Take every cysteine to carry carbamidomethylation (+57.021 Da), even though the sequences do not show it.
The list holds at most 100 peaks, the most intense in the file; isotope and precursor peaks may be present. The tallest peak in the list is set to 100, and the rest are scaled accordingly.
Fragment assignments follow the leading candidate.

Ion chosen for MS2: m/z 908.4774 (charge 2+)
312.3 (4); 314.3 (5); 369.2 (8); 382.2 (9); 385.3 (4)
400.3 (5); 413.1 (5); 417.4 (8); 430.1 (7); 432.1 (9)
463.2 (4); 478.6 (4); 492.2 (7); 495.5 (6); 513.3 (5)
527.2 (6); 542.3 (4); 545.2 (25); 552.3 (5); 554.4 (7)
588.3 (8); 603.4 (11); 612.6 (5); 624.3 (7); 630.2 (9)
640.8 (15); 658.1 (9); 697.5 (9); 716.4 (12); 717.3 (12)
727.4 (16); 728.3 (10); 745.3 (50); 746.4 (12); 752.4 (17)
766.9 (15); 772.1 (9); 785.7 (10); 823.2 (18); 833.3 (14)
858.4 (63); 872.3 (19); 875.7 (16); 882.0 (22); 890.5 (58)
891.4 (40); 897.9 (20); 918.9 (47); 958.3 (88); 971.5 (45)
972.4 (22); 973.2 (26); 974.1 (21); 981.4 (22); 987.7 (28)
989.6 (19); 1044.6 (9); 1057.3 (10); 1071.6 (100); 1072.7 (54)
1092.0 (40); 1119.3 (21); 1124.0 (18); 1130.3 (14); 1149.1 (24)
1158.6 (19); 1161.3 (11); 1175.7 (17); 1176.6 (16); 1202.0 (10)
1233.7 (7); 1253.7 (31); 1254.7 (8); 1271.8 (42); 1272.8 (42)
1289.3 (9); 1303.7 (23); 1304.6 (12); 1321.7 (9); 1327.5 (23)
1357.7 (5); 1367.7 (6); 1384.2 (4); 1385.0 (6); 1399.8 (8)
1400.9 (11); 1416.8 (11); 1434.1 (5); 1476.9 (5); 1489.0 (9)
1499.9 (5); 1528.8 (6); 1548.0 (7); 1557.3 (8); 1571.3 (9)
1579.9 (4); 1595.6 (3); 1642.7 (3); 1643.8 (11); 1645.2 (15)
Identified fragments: 382.2 [b4-H2O]; 400.3 [b4]; 513.3 [b5]; 527.2 [y5-H2O]; 545.2 [y5]; 624.3 [b6-NH3]; 727.4 [y7-H2O]; 745.3 [y7]; 746.4 [y7+i]; 858.4 [y8]; 971.5 [y9]; 972.4 [y9+i]; 1071.6 [b10]; 1072.7 [b10+i]; 1158.6 [b11]; 1175.7 [y11]; 1253.7 [b12-H2O]; 1271.8 [b12]; 1272.8 [b12+i]; 1303.7 [y12]; 1304.6 [y12+i]; 1399.8 [b13]; 1416.8 [y13]; 1528.8 [b14]; 1643.8 [b15]
First choice: AQSLLQGFILSIQEDGP
Conf.: 99%
Matched intensity: 38%
Bonds covered: 11 of 16
Order not fixed by the main ion series: A1-L4, G7-F8, G16-P17

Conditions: Derived from Arabidopsis thaliana. Enzymatic digestion was performed using trypsin. Mass spectrometer: LTQ Orbitrap Velos. The fragment scans are low resolution (about ±0.5 m/z).